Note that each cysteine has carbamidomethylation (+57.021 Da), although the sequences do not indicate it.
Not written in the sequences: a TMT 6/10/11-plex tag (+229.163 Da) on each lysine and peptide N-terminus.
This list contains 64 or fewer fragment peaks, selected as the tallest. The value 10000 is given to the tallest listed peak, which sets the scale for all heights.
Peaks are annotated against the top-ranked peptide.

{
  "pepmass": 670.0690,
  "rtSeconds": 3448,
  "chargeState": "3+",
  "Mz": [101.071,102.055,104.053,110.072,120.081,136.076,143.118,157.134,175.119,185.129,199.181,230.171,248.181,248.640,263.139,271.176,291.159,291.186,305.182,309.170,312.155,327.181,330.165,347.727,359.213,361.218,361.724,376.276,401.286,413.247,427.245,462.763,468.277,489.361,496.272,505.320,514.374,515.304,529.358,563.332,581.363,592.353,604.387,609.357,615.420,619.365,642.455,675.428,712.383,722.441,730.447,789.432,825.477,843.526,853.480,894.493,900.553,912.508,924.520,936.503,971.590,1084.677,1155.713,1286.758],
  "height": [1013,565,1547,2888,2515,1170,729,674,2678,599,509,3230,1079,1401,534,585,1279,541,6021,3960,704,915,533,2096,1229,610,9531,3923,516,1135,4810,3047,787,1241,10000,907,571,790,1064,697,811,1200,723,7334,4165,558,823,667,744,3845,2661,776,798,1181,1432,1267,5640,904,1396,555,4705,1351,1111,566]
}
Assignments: 175.119 y1, 401.286 y3, 514.374 y4, 615.420 y5, 730.447 y6, 843.526 y7, 900.553 y8, 971.590 y9, 1084.677 y10, 1155.713 y11, 1286.758 y12, 359.213 b1, 496.272 b2, 248.640 b2 2+, 609.357 b3, 305.182 b3 2+, 722.441 b4, 361.724 b4 2+, 853.480 b5, 427.245 b5 2+, 924.520 b6, 462.763 b6 2+, 271.176 y2-NH3, 468.277 a2, 581.363 a3, 157.134 AL-CO internal, 185.129 AL internal, 312.155 IDT-H2O internal, 330.165 IDT internal, 102.055 immonium E, 104.053 immonium M, 110.072 immonium H, 230.171 cleaved tag
ID: EHLLMALAGIDTLLIR (prob. 0.99)
Modifications: only the fixed ones; Formula: C88[13C]4H159N22[15N]O24S; Share of listed intensity explained: 71%; Bond coverage: 14 of 15; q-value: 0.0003; From protein: Basement membrane-specific heparan sulfate proteoglycan core protein (HSPG2, P98160); Stretches of unproven order: none

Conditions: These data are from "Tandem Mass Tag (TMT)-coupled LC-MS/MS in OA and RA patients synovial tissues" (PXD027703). The analysed material came from Homo sapiens. Experimental condition: run type: fraction series; material: synovial tissue; mixed groups: rheumatoid arthritis pools and osteoarthritis pools; extract: high pH reversed-phase peptide fraction. Enzyme used for proteolysis: trypsin. Acquired on Q Exactive with HCD.